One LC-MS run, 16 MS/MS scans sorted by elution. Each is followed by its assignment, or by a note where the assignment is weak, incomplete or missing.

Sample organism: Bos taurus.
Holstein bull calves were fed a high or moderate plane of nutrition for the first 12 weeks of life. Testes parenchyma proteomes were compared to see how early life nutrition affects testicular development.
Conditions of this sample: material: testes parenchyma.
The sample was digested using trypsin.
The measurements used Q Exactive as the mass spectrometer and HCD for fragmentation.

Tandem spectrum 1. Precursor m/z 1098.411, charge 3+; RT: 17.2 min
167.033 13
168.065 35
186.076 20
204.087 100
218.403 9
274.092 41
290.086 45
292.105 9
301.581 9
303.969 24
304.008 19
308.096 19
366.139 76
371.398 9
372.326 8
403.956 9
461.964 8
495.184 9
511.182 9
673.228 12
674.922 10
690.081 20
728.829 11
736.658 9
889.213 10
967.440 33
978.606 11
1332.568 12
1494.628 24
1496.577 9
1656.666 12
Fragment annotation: nothing assigned
Ranking: no peptide assigned

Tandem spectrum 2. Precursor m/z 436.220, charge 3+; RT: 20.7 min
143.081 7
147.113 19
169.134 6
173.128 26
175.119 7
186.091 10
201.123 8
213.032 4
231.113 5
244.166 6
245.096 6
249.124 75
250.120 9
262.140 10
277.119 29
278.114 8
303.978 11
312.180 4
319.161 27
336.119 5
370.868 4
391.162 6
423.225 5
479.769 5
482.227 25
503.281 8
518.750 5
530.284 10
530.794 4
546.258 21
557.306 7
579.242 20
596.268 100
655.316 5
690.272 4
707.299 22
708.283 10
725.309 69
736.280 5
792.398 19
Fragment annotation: {"147.113": "y(1) +K", "503.281": "y(5)", "423.225": "y(8)++ +ARD", "479.769": "y(9)++ +L"}
Ranking:
#1 SC[Carbamidomethyl]TLARDPTTGK, 90%
Monoisotopic mass: 1305.6347 Da
Explained intensity: 6%
From protein: Poly(U)-binding-splicing factor PUF60 (PUF60, Q2HJG2)
Order taken from the database: S1-T3, A5-D7, P8-G11
Likely interfering peptide: FENYGDK [z=2] - y(2) 262.140, b(2) 277.119, y(3) 319.161, b(3) 391.162, y(4) 482.227, y(5) 596.268, y(6) 725.309

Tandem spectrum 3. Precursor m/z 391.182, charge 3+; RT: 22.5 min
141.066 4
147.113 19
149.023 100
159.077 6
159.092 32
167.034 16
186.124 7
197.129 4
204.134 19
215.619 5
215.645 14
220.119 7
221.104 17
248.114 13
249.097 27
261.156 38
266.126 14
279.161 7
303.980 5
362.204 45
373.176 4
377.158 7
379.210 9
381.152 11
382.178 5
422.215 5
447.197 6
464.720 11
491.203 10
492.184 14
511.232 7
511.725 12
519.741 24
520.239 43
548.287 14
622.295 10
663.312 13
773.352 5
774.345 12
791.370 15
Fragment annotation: nothing assigned
Ranking: no peptide assigned

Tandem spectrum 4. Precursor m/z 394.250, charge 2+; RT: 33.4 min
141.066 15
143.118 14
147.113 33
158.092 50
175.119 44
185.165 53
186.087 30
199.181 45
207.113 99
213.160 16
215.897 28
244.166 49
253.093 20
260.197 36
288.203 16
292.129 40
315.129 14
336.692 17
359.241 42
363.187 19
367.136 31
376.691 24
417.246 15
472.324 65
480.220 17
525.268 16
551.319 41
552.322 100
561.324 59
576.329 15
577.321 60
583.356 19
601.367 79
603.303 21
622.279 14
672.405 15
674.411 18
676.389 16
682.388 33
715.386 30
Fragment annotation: {"147.113": "y(1) +K", "363.187": "y(3) +SE", "561.324": "y(5) +VV", "674.411": "y(6) +I", "199.181": "a(2)"}
Ranking:
#1 IIVVSEK, 65%
#2 ILVESVK, 5%

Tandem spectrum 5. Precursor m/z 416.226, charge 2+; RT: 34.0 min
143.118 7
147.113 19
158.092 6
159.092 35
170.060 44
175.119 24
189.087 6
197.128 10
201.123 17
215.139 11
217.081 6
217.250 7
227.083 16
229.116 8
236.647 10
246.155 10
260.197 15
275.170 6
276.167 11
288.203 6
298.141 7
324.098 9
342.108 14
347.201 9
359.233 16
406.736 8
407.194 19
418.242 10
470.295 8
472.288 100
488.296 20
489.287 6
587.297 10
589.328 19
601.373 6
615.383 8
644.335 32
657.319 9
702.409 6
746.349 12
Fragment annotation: {"175.119": "y(1) +R", "246.155": "y(2) +A", "347.201": "y(3) +T", "702.409": "y(6) +AQR", "657.319": "b(6)", "158.092": "y(1)-NH3"}
Ranking:
#1 EAQRTAR, 55%

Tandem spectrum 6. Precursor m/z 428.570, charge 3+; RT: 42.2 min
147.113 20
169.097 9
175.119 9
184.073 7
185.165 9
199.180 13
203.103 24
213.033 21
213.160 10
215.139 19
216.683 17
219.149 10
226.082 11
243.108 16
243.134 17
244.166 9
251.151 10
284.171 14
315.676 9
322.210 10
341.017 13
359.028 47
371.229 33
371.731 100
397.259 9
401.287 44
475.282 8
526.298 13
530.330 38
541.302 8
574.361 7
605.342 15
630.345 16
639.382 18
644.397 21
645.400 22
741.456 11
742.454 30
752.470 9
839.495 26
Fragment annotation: nothing assigned
Ranking: no reliable match

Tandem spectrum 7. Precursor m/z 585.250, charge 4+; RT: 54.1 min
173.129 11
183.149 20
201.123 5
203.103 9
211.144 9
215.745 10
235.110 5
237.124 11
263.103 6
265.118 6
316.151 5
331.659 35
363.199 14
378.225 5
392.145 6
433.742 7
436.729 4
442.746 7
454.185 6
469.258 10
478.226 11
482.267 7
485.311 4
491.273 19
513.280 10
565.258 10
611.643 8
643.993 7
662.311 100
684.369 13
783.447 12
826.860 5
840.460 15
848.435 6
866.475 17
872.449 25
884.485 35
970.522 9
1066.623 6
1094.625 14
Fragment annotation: nothing assigned
Ranking: unknown
A peptide near this m/z would explain some peaks: IGRIEDVTPIPSDSTR [z=3] - y(3) 363.199, y(4) 478.226, y(5) 565.258, y(6) 662.311, b(6) 684.369, y(8) 872.449, b(8) 884.485, b(10) 1094.625

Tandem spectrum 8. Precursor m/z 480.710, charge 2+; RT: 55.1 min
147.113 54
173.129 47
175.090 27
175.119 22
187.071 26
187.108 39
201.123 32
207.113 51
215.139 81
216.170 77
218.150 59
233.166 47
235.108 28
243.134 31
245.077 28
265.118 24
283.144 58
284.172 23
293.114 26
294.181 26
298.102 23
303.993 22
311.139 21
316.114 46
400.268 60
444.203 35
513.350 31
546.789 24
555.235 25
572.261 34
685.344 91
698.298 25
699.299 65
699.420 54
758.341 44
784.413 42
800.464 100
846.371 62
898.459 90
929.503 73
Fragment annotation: {"147.113": "y(1) +K", "294.181": "y(2) +F", "758.341": "y(6)", "175.090": "a(2)"}
Ranking:
#1 AMFDSDFK, 55%

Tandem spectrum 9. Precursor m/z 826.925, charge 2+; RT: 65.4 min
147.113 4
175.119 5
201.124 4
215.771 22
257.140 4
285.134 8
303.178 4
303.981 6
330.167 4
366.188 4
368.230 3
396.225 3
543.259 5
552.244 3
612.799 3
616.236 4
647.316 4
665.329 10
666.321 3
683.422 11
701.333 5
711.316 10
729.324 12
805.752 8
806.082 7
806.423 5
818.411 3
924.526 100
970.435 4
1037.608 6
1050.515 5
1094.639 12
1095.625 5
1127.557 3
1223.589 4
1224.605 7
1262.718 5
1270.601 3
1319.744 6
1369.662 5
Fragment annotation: nothing assigned
Ranking: no peptide assigned

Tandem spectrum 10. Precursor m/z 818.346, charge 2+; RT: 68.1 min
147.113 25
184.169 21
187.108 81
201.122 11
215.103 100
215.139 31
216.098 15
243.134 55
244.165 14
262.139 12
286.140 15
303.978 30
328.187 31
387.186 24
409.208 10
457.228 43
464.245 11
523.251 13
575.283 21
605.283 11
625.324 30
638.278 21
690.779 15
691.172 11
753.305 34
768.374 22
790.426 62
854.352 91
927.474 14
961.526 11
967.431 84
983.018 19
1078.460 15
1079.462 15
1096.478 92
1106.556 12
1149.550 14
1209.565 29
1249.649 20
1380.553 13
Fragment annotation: nothing assigned
Ranking: no confident match

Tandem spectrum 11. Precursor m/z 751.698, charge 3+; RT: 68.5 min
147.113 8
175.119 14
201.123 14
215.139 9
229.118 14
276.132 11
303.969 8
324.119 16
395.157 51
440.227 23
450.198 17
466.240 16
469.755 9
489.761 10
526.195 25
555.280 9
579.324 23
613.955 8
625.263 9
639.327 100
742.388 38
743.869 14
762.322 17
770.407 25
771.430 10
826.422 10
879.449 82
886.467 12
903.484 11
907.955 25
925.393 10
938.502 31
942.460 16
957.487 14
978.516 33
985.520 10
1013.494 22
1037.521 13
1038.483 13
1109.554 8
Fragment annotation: nothing assigned
Ranking: unknown

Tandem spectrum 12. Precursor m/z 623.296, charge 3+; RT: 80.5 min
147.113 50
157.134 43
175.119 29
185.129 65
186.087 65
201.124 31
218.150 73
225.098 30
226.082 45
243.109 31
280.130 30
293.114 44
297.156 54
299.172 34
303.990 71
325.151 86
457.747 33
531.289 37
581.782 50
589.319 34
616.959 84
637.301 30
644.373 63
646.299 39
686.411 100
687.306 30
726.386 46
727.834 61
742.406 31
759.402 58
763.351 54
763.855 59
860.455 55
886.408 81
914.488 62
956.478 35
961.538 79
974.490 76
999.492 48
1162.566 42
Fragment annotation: {"147.113": "y(1) +K", "218.150": "y(2) +A", "589.319": "y(5) +LEE", "886.408": "y(7) +C[Carbamidomethyl]H", "999.492": "y(8) +L", "1162.566": "y(9) +Y", "581.782": "y(9)++", "646.299": "y(10)++ +E", "727.834": "y(11)++ +Y", "763.351": "y(12)++ +A", "243.109": "b(2) +QN", "201.124": "y(2)-NH3", "637.301": "y(10)-H2O++", "225.098": "b(2)-H2O", "226.082": "b(2)-NH3", "325.151": "b(3)-NH3", "687.306": "b(6)-H2O", "616.959": "p-H2O+++", "293.114": "internal YE", "763.855": "y(12)++ M+1"}
Ranking:
#1 QNVAYEYLC[Carbamidomethyl]HLEEAK at M+1, 90%
Monoisotopic mass: 1865.8618 Da
Explained intensity: 48%
Order taken from the database: Q1-N2, C9-H10, L11-E13
Likely interfering peptide: ANLQIDQLNTDLNLER [z=3] - y(1) 175.119, b(2) 186.087, b(3) 299.172, y(4) 531.289, y(5) 644.373, y(6) 759.402, y(8) 974.490

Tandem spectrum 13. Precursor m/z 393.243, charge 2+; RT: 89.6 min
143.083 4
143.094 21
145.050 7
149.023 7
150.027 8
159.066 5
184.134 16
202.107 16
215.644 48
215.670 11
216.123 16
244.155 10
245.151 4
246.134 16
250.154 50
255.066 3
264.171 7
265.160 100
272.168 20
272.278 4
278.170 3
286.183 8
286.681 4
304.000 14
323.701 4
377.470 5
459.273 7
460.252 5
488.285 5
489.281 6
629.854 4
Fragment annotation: nothing assigned
Ranking: unidentified

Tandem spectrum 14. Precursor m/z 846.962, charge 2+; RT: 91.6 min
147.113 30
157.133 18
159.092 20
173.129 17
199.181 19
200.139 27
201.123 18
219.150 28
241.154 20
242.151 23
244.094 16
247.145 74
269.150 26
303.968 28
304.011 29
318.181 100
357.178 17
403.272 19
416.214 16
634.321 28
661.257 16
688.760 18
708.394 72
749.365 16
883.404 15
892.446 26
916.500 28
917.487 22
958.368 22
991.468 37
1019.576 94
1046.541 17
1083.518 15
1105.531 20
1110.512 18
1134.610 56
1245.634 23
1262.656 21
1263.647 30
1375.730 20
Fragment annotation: {"147.113": "y(1) +K", "708.394": "y(6)", "1019.576": "y(9) +PTL", "1134.610": "y(10) +D", "1262.656": "y(11) +Q", "1375.730": "y(12) +I", "247.145": "b(2) +VF", "318.181": "b(3) +A", "1245.634": "y(11)-NH3", "219.150": "a(2)", "242.151": "internal IQ", "244.094": "internal QD", "357.178": "internal IQD"}
Ranking:
#1 VFAIQDPTLPLTSYK, 95%
Monoisotopic mass: 1691.9134 Da
Explained intensity: 50%
From protein: Phosphoinositide 3-kinase regulatory subunit 4 (PIK3R4, A6QLW1)
Order taken from the database: V1-F2, P7-L9, P10-Y14

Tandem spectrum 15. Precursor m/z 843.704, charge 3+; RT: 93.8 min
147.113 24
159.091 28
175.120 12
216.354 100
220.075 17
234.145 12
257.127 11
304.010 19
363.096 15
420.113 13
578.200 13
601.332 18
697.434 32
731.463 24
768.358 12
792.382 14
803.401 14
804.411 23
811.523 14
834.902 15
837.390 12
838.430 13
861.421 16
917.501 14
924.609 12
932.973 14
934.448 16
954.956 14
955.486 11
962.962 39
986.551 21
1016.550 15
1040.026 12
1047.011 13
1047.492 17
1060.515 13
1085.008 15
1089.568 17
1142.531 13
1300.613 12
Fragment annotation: nothing assigned
Ranking: no peptide assigned

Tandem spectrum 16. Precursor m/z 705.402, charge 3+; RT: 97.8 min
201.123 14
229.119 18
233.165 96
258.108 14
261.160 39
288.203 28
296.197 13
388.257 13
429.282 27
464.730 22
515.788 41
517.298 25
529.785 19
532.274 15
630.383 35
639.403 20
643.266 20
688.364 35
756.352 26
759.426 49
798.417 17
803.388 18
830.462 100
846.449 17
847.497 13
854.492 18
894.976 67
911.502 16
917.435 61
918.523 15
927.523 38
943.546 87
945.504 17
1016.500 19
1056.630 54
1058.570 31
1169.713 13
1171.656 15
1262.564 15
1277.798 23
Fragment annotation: nothing assigned
Ranking: unidentified